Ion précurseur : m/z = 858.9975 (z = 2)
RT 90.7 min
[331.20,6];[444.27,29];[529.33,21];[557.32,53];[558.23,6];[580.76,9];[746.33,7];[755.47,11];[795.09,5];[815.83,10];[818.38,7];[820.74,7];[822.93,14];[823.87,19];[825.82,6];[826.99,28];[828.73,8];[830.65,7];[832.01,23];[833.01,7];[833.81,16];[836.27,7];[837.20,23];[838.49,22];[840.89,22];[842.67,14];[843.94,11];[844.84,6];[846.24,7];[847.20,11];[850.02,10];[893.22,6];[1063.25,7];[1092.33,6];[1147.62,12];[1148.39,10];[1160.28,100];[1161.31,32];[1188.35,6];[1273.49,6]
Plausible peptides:
* [+229.1629]-TLIPPQPPDVASPR: 90%
PTMs: a TMT 6/10/11-plex tag on the N-terminus
Calculated mass: 1715.9773 Da
Matched intensity: 25%
Bond coverage: 4 of 13
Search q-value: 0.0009
Annotated peaks: b1 = 331.20 | b2 = 444.27 | y5 or a3 = 529.33 | b3 = 557.32 | b3 13C = 558.23 | y11++ = 580.76 | y8 = 838.49 | parent-H2O++ = 850.02

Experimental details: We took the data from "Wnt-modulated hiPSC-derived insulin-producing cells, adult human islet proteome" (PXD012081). The material is from Homo sapiens. Sample conditions: run type: fraction series; material: hiPSC-derived pancreatic endocrine cells and adult pancreatic islets (mixed in TMT pool); extract: basic pH reversed-phase peptide fraction. Cleaved with trypsin. Which instrument and fragmentation? Orbitrap Fusion and CID. Fragment tolerance: 0.5 m/z.